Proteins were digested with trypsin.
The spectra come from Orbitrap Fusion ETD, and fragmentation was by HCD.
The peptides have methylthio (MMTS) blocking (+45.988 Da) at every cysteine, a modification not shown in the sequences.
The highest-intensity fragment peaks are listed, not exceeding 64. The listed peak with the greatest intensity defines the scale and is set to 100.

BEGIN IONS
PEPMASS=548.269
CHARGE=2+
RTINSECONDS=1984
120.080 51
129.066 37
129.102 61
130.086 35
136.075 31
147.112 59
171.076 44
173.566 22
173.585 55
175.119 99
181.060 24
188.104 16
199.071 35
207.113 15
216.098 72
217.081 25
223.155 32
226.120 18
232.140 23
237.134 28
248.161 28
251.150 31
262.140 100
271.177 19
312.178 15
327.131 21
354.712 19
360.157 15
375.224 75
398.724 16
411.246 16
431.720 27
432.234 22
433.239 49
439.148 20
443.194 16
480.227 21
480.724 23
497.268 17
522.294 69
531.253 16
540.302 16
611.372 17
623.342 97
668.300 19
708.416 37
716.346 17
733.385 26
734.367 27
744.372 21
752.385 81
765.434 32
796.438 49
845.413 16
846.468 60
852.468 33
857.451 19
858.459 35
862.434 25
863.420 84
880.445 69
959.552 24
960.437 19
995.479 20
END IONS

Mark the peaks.
147.112: y1 +K
262.140: y2 +D
375.224: y3 +L
522.294: y4 +F
623.342: y5 +T
312.178: y5++
752.385: y6 +E
880.445: y7 +Q
216.098: b2 +TN
129.102: y1-H2O
130.086: y1-NH3
734.367: y6-H2O
862.434: y7-H2O
863.420: y7-NH3
431.720: y7-H2O++
199.071: b2-NH3
327.131: b3-NH3
188.104: a2
120.080: imm. F

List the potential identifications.
TNQETFLDK
Reliability: confident, 99%
Lower-ranked matches: none